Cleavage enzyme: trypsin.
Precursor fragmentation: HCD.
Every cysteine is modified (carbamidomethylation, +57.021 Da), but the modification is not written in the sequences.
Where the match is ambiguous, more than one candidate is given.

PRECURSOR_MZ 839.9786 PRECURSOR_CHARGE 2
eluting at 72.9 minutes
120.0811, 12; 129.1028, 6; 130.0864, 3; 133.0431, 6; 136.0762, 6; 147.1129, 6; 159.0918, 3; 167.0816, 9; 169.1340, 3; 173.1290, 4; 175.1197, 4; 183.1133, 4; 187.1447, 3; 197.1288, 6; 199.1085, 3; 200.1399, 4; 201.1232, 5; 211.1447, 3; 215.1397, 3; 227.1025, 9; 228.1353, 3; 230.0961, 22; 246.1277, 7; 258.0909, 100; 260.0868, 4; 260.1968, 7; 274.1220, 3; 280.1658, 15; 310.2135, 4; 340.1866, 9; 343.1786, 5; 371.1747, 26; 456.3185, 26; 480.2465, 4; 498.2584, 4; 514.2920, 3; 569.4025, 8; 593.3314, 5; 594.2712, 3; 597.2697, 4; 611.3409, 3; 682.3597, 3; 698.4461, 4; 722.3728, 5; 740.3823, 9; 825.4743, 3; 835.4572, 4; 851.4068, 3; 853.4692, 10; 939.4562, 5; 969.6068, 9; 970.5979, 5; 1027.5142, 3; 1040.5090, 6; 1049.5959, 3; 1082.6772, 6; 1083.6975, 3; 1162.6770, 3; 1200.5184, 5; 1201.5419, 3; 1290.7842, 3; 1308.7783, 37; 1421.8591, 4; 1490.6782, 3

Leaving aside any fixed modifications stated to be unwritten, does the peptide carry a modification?
None.

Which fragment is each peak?
y1 +K 147.1129 | y2 +I 260.1968 | y4 +PV 456.3185 | y5 +L 569.4025 | y6 +E 698.4461 | y9 +GTI 969.6068 | y10 +L 1082.6772 | y12 +PE 1308.7783 | y13 +I 1421.8591 | b2 +PC 258.0909 | b3 +I 371.1747 | b5 +PE 597.2697 | y1-H2O 129.1028 | y1-NH3 130.0864 | a2 230.0961 | a3 343.1786 | internal-PV-CO 169.1340 | internal-TI-CO 187.1447 | internal-PV 197.1288 | internal-PE-CO 199.1085 | internal-IP 211.1447 | internal-TI 215.1397 | internal-PE 227.1025 | internal-CI-CO 246.1277 | internal-CI 274.1220 | internal-LPV 310.2135 | internal-IPE 340.1866 | internal-PELGT 498.2584 | internal-PELGTI 611.3409 | imm. C(cam) 133.0431

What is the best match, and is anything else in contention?
PCIPELGTIELPVIK
Confidence: 99%

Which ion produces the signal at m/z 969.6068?
That peak, m/z 969.6068, is y9: the last 9 residues (GTIELPVIK), charge 1+.

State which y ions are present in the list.
y1, y2, y4, y5, y6, y9, y10, y12 and y13.

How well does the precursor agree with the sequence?
The expected m/z is 839.9760, making the error +3.0 ppm.

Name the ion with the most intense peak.
m/z 258.0909 is b2: the first 2 residues (PC), charge 1+.